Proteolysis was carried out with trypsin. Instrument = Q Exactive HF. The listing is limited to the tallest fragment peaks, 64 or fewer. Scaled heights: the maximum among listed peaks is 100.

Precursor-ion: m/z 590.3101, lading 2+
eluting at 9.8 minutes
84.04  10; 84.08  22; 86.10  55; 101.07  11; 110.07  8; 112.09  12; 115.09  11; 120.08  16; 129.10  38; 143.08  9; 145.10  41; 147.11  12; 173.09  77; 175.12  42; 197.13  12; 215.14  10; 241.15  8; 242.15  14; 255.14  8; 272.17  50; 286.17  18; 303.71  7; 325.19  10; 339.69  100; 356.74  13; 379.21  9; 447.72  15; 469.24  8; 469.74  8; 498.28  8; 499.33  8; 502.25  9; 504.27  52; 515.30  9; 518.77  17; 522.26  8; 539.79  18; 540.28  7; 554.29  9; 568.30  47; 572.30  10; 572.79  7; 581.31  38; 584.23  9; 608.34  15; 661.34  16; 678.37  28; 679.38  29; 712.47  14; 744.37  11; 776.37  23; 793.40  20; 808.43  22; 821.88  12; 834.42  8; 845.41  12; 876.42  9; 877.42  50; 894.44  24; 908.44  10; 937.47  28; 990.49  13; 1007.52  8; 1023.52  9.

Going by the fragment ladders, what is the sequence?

The 2+ precursor ion, m/z 590.3101, has neutral mass 1178.606 Da.

y series, reading in from the C-terminus, initial value water plus a proton (19.018):
y1 175.12: +156.10 = R
y2 272.17: +97.05 = P
y4 515.30: +243.13 = a mass that would fit D + K, or R + S
y5 678.37: +163.07 = Y
y6 793.40: +115.03 = D
y7 894.44: +101.04 = T
y8 1007.52: +113.08 = L/I
How far from the last y ion to MH+? 172.09 = a mass that would fit A + T

The b-ion series, read from the N-terminus, with a start of 1.007 (one proton):
b2 173.09: +172.08 = a mass that would fit A + T
b3 286.17: +113.08 = L/I
b5 502.25: +216.08 = a mass that would fit C + L/I, or D + T, or E + S
b? 908.44: +406.19 = an unassigned stretch
From the last b ion to the whole peptide (MH+, less water): 253.16 = a mass that would fit P + R

Putting the steps together: {172.08}LTDY{243.13}PR. This is not a full sequence. Each L may be isoleucine.

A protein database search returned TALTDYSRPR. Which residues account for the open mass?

The gap of 172.08 is TA, calculated 172.085.
The gap of 243.13 is SR, calculated 243.133.
Peptide mass: 1178.604 Da (calculated).

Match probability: 0.99
Annotated peaks: immonium L/I at 86.10 | immonium R-NH3 at 112.09 | a_2 at 145.10 | b_2 at 173.09 | y_1 at 175.12 | internal-LT-H2O at 197.13 | internal-LT at 215.14 | y_2-NH3 at 255.14 | y_2 at 272.17 | b_3 at 286.17 | y_5²⁺ at 339.69 | y_7²⁺ at 447.72 | y_4-NH3 at 498.28 | b_5 at 502.25 | y_8²⁺ at 504.27 | y_4 at 515.30 | y_9²⁺ at 539.79 | parent-H2O²⁺ at 581.31 | y_5-NH3 at 661.34 | y_5 at 678.37 | y_6-NH3 at 776.37 | y_6 at 793.40 | y_7-H2O at 876.42 | y_7-NH3 at 877.42 | y_7 at 894.44 | b_8 at 908.44 | y_8-NH3 at 990.49 | y_8 at 1007.52